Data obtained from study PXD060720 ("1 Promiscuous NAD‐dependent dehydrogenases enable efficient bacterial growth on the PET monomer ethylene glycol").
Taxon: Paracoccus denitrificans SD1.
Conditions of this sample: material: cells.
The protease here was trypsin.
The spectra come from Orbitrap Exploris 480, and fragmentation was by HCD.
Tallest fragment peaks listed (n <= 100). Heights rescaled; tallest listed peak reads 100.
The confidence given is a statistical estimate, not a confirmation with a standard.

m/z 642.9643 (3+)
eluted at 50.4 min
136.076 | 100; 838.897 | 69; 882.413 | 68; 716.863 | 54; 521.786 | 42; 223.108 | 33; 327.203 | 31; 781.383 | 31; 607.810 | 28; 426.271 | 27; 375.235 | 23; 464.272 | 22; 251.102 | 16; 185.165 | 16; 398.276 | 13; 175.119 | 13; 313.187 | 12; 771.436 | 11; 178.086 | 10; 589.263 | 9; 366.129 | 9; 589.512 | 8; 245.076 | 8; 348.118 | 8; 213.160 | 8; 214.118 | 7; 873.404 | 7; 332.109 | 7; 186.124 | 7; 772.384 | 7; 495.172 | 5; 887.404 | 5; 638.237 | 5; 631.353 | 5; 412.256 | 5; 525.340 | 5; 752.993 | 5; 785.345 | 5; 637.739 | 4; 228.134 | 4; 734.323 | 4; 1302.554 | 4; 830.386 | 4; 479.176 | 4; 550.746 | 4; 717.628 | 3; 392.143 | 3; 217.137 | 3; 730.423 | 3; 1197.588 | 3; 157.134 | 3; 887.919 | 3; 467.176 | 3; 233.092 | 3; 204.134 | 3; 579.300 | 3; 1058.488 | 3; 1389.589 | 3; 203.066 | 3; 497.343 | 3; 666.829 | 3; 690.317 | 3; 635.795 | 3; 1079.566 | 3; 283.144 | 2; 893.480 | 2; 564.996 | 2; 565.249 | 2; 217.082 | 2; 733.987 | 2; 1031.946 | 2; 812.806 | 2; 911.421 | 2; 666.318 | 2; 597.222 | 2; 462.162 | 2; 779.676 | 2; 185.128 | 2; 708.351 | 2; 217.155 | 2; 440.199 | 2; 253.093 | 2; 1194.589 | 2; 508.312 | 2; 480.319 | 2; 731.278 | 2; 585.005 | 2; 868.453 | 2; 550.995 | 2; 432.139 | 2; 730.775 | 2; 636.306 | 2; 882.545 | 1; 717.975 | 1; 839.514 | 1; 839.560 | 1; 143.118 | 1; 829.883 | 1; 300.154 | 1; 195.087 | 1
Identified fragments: 175.119 y1 +R, 375.235 y3 +SL, 771.436 y7, 464.272 y8(2+) +R, 521.786 y9(2+) +D, 579.300 y10(2+) +D, 607.810 y11(2+) +G, 716.863 y13(2+) +FA, 781.383 y14(2+) +E, 838.897 y15(2+) +D, 882.413 y16(2+) +S, 251.102 b2 +YS, 366.129 b3 +D, 495.172 b4 +E, 1197.588 y11-NH3, 708.351 y13-NH3(2+), 772.384 y14-H2O(2+), 830.386 y15-NH3(2+), 873.404 y16-H2O(2+), 233.092 b2-H2O, 348.118 b3-H2O, 223.108 a2, 467.176 a4, 157.134 internal AL-CO, 185.128 internal AL, 203.066 internal SD, 217.082 internal DE-CO, 245.076 internal DE, 300.154 internal ALD, 332.109 internal SDE, 392.143 internal DEF, 479.176 internal SDEF, 136.076 imm. Y
ID: YSDEFAGDDRPALDSLR [99%]
PTMs: none
Precursor mass error: -2.3 ppm
Matched intensity: 67%
Bond coverage: 11 of 16
Taxon: Paracoccus denitrificans
Observed mass: 1925.871 Da
Residues the ladder does not order: F5-A6, P11-D14, S15-L16